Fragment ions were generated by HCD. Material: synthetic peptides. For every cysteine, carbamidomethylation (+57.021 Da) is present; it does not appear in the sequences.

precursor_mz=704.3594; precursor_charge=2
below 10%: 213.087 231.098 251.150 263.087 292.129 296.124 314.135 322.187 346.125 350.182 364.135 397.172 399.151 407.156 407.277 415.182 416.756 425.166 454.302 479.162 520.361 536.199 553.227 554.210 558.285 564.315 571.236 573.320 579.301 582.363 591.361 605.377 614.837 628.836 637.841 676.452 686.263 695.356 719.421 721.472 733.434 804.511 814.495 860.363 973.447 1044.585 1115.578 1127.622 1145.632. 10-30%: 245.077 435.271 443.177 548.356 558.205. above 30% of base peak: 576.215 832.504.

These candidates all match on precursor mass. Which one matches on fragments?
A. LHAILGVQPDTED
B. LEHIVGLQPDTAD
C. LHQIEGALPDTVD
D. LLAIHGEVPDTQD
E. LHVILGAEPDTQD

Candidate A. Matched b and y fragment ions: 17 for A, 1 for B, 2 for C, 4 for D and 2 for E.

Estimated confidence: very high
Fragment assignments:
263.087 → y2
364.135 → y3
479.162 → y4
576.215 → y5
860.363 → y8
973.447 → y9
251.150 → b2
322.187 → b3
435.271 → b4
548.356 → b5
605.377 → b6
832.504 → b8
416.756 → b8²⁺
1044.585 → b10
1145.632 → b11
573.320 → b11²⁺
637.841 → b12²⁺
245.077 → y2-H2O
346.125 → y3-H2O
558.205 → y5-H2O
686.263 → y6-H2O
814.495 → b8-H2O
1127.622 → b11-H2O
564.315 → b11-H2O²⁺
628.836 → b12-H2O²⁺
407.277 → a4
520.361 → a5
804.511 → a8
695.356 → parent-H2O²⁺
213.087 → internal PD
231.098 → internal TE
296.124 → internal PDT-H2O
314.135 → internal PDT
443.177 → internal PDTE